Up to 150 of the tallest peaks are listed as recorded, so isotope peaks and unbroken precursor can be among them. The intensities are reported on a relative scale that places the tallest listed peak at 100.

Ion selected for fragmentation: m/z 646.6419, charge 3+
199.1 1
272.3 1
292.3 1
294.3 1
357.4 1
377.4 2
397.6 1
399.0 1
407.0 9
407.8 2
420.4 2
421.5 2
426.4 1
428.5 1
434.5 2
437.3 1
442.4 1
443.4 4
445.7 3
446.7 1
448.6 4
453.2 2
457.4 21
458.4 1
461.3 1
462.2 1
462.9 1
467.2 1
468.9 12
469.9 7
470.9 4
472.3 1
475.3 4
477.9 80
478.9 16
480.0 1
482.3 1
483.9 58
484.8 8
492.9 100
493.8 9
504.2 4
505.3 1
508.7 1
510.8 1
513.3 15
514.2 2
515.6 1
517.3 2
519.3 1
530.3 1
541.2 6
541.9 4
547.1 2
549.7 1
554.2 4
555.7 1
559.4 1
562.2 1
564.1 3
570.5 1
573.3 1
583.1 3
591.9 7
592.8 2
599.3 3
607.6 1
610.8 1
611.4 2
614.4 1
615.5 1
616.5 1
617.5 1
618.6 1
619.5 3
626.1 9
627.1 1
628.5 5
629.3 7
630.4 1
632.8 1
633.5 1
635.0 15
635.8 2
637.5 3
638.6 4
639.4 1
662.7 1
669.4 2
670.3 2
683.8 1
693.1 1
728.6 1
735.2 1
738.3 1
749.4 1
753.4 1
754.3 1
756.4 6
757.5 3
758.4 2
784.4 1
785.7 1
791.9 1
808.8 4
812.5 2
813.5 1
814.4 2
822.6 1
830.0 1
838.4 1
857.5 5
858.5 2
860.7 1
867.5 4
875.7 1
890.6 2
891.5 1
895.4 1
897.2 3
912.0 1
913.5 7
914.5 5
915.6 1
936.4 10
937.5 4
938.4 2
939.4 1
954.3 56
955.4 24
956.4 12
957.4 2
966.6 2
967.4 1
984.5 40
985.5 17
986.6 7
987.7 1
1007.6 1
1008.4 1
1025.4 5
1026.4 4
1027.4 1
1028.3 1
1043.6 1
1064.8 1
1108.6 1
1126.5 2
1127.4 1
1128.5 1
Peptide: KGHYLNVTAPTSDEMM(ox)K
Match confidence: 65%
Runners-up: KGHYLNVTAPTSDEM(ox)MK, 30%
Localization is not certain.
Observed mass: 1936.904 Da
Labelled peaks for the first candidate:
- 407.0: b7 2+
- 457.4: b8 2+
- 468.9: y8-H2O 2+
- 477.9: y8 2+
- 483.9: b9-H2O 2+
- 492.9: b9 2+
- 513.3: y9 2+
- 554.2: y4
- 591.9: b11 2+
- 599.3: b5
- 669.4: y5
- 756.4: y6
- 857.5: y7
- 858.5: y7 isotope
- 913.5: b8
- 914.5: b8 isotope
- 936.4: y8-H2O
- 937.5: y8-H2O isotope
- 954.3: y8
- 955.4: y8 isotope
- 984.5: b9
- 985.5: b9 isotope
- 1025.4: y9
- 1126.5: y10
- 1127.4: y10 isotope

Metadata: Species listed for the study: Bathymodiolus thermophilus and Bathymodiolus azoricus. Recorded for this sample: material: gill tissue. Proteins were proteolysed with trypsin. Expect fragment mass errors of up to 0.5 m/z.